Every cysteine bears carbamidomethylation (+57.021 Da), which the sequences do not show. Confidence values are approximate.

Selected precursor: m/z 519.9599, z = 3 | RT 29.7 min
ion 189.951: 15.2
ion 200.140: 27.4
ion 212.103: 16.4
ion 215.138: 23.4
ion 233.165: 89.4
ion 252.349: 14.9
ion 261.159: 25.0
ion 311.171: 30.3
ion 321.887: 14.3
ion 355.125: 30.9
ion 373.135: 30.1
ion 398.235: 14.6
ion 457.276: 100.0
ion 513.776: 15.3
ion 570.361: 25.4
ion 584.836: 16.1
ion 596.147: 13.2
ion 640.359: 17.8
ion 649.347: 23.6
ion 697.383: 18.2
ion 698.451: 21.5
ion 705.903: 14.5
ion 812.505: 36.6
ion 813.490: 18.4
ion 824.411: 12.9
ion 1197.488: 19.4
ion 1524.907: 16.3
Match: FLEENINKLPNVK
Estimated probability: 0.99
PTMs: none
Precursor mass error: +1.0 ppm
Share of listed intensity explained: 73%
Cleavages seen: 7 of 12
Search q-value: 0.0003
Residues whose order the peaks leave open: E4-I6, P10-K13
Matched peaks:
- internal PN, 212.10
- a2, 233.17
- b2, 261.16
- internal PNV, 311.17
- internal EEN-H2O, 355.13
- internal EEN, 373.14
- y7-NH3++, 398.24
- y4, 457.28
- y5, 570.36
- y10++, 584.84
- y11-H2O++, 640.36
- y11++, 649.35
- b12-H2O++, 697.38
- y6, 698.45
- y12++, 705.90
- y7, 812.51

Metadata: Sample details: organism: Plasmodium falciparum. Digestion enzyme: trypsin. The peptide ions were fragmented by HCD.